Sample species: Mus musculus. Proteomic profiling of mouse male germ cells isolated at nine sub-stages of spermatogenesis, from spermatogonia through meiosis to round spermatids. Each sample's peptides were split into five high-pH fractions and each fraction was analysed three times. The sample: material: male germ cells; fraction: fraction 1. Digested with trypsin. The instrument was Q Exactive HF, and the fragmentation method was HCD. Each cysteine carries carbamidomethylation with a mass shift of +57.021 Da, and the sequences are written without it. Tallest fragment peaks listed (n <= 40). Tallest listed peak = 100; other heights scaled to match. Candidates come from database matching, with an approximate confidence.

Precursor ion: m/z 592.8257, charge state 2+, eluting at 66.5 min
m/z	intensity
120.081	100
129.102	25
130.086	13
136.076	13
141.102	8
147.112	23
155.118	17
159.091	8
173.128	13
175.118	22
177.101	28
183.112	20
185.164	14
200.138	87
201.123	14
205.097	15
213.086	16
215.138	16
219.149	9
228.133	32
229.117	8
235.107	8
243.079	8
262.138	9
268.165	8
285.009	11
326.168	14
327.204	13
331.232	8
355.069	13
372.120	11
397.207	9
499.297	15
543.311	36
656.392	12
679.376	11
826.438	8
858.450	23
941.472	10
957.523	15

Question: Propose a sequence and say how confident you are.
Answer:
1) NLVSDIPDLAK, high

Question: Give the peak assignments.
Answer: 129.10 [y1-H2O], 130.09 [y1-NH3], 147.11 [y1], 200.14 [a2], 201.12 [y2-NH3], 228.13 [b2], 326.17 [int. DIP], 327.20 [b3], 331.23 [y3], 397.21 [b4-NH3], 543.31 [y5], 656.39 [y6], 858.45 [y8], 957.52 [y9]

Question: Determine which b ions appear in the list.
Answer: b2 and b3.